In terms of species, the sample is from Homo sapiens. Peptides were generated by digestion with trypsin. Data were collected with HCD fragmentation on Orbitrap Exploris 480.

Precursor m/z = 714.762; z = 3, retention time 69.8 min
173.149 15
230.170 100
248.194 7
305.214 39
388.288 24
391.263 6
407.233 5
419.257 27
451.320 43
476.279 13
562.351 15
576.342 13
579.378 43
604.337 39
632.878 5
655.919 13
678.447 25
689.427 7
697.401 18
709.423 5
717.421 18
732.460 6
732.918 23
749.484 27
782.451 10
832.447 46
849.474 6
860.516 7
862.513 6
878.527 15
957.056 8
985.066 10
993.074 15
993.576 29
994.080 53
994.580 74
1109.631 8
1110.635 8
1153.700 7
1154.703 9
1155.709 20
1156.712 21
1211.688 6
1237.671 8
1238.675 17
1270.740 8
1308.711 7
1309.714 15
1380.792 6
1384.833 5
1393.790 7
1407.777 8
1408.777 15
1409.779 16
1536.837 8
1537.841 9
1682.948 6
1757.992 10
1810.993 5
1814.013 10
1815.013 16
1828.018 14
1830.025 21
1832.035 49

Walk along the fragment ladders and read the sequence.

For the precursor at m/z 714.762 in charge state 3+, the neutral mass is 2141.264 Da.

For the y series, read from the C-terminus and start from water plus a proton (19.018):
y1 451.320: +432.302 = K(+304.21)
y2 579.378: +128.058 = Q
y3 678.447: +99.069 = V
y4 749.484: +71.037 = A
y5 878.527: +129.043 = E
End of the y ladder to MH+: 1263.74 = a gap, not read here

From a start of one proton (1.007), the b ions read from the N-terminal end:
b1 419.257: +418.250 = N with the terminal +304.21
b2 476.279: +57.022 = G
b3 604.337: +128.058 = Q
b4 717.421: +113.084 = L/I
b5 832.447: +115.026 = D
b7 1393.790: +561.343 = perhaps E + K(+304.21) (order unknown)

Across the two ladders, b 832.447 to the complement of y 878.527: 432.30 = K(+304.21)

The match is [TMTpro]-NGQIDK[TMTpro]EAVQK[TMTpro] (calculated mass 2141.263 Da). The steps do not tell L from I, so the letters chosen there are not shown by the ladders.

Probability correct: 99%
Peak assignments: 305.214 (tag ion) | 391.263 (a1) | 419.257 (b1) | 451.320 (y1) | 476.279 (b2) | 562.351 (y2-NH3) | 576.342 (a3) | 579.378 (y2) | 604.337 (b3) | 632.878 (b6 2+) | 655.919 (y6 2+) | 678.447 (y3) | 689.427 (a4) | 697.401 (b7 2+) | 717.421 (b4) | 732.460 (y4-NH3) | 732.918 (b8 2+) | 749.484 (y4) | 782.451 (b9 2+) | 832.447 (b5) | 860.516 (y5-H2O) | 862.513 (y10 2+) | 878.527 (y5) | 1393.790 (b7)